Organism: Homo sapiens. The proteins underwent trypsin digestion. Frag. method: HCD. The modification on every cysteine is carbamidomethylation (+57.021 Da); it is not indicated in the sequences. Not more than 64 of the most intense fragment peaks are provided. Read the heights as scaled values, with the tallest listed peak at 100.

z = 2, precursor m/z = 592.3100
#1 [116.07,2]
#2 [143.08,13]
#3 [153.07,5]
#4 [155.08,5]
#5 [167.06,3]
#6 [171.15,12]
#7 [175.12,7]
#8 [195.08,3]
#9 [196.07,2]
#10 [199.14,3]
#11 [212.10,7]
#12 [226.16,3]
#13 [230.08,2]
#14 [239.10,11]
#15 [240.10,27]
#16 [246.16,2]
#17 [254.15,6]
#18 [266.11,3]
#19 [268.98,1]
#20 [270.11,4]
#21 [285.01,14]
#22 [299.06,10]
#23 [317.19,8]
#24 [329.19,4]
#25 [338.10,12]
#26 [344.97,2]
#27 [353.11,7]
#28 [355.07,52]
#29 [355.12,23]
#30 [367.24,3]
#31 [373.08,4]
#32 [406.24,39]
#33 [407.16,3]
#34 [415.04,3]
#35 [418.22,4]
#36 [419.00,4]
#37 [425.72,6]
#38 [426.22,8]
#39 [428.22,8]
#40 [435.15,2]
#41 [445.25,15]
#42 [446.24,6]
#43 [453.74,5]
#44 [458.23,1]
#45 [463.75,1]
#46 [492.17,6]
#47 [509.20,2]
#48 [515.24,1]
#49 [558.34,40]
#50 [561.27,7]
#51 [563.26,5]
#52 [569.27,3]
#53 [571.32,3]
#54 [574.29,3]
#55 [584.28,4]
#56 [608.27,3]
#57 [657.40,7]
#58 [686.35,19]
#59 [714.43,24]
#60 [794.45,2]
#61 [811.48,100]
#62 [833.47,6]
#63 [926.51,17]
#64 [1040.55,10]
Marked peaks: y_1 +R 175.12, y_2 +A 246.16, y_3 +A 317.19, y_4 +Q 445.25, y_5 +L 558.34, y_6 +V 657.40, y_7 +G 714.43, y_8 +P 811.48, y_8^2+ 406.24, y_9 +D 926.51, y_9^2+ 463.75, y_10 +N 1040.55, y_4-NH3 428.22, y_8-NH3 794.45, b_2-H2O 240.10, b_3-H2O 355.12, b_5-H2O 509.20, b_6-H2O 608.27, a_1 116.07, int(AA) 143.08, int(PG) 155.08, int(ND) 230.08, int(PGV) 254.15, int(DPG) 270.11, int(PGVL) 367.24
Best candidate: (ac)-TNDPGVLQAAR
Probability: 0.99
Runners-up: none close
PTMs: acetylation on the N-terminus; Chemical formula: C49H82N16O18; Precursor error: +5.2 ppm; Share of listed intensity explained: 59%; Organism: Homo sapiens; Observed mass: 1182.605 Da; Order not shown by the fragments: none